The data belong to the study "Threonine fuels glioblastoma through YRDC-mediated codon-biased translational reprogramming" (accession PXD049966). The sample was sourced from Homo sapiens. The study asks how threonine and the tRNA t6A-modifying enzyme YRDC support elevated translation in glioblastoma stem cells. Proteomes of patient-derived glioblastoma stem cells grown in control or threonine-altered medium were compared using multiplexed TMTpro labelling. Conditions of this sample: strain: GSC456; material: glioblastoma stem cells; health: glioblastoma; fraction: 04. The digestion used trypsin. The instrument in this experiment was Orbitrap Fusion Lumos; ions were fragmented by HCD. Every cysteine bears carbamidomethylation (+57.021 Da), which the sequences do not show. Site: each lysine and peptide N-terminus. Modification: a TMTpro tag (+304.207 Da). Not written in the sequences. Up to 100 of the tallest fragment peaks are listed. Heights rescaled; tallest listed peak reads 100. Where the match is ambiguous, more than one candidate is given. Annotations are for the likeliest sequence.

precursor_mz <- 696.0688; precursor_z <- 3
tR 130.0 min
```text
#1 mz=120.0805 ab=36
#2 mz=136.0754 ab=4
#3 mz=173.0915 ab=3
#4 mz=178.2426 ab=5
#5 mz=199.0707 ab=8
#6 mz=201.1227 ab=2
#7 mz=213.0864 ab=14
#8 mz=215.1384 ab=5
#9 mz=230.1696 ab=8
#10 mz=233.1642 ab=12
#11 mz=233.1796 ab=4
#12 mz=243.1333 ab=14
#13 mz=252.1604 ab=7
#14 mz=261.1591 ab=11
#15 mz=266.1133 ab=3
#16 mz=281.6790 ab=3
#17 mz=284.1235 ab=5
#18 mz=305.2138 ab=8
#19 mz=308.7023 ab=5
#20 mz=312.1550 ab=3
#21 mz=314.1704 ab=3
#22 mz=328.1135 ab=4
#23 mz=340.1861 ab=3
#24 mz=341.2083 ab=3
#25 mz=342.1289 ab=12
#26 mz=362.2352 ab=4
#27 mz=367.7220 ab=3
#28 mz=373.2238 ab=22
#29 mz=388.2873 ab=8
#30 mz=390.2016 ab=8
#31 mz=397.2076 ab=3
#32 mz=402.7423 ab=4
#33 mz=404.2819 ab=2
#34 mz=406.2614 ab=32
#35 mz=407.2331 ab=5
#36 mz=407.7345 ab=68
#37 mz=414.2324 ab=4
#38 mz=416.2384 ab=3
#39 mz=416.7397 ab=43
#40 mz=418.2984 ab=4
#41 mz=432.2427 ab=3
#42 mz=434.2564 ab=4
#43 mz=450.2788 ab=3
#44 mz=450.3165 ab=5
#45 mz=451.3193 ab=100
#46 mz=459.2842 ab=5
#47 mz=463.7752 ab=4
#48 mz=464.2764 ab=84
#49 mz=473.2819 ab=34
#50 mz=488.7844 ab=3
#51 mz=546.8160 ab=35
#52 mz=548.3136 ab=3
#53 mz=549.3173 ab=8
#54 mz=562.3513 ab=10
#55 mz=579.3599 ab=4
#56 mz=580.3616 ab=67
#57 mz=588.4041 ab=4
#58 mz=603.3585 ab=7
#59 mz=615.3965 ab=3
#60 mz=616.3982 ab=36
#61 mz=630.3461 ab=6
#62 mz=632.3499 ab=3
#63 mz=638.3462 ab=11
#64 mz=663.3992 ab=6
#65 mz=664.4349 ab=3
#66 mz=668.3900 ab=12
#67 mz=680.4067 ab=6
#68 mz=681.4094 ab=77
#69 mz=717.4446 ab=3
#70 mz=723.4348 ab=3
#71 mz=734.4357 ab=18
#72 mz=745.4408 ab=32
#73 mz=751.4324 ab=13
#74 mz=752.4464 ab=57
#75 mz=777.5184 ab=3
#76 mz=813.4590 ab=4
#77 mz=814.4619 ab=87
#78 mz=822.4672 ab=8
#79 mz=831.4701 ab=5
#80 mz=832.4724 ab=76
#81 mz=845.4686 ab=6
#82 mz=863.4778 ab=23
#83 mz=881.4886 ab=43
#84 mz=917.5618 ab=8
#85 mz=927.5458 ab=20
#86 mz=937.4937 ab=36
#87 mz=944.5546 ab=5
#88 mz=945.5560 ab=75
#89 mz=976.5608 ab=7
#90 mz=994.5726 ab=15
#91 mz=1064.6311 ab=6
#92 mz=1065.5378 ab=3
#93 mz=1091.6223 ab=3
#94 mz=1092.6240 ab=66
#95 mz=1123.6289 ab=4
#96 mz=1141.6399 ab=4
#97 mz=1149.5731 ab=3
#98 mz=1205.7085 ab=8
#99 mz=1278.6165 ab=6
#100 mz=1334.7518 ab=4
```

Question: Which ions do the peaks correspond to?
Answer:
  120.0805 imm(F)
  173.0915 internal AT
  201.1227 internal SL
  215.1384 internal IE-CO
  233.1642 internal LF-CO
  243.1333 internal IE
  261.1591 internal LF
  281.6790 y2-H2O++
  305.2138 whole tag
  314.1704 internal IEA
  340.1861 internal PIE
  341.2083 y3++
  367.7220 y4-H2O++
  390.2016 internal FIE
  406.2614 b1
  432.2427 y5-H2O++
  451.3193 y1
  488.7844 y6-H2O++
  562.3513 y2-H2O
  580.3616 y2
  588.4041 a3
  616.3982 b3
  663.3992 y3-H2O
  681.4094 y3
  717.4446 a4
  734.4357 y4-H2O
  745.4408 b4
  752.4464 y4
  814.4619 b5-H2O
  832.4724 b5
  863.4778 y5-H2O
  881.4886 y5
  917.5618 a6
  927.5458 b6-H2O
  945.5560 b6
  976.5608 y6-H2O
  994.5726 y6
  1064.6311 a7
  1092.6240 b7
  1123.6289 y7-H2O
  1141.6399 y7
  1205.7085 b8
  1334.7518 b9

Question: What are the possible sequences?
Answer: TPIESLFIEATEK
Confidence in the match: high

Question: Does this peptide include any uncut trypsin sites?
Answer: No missed cleavages.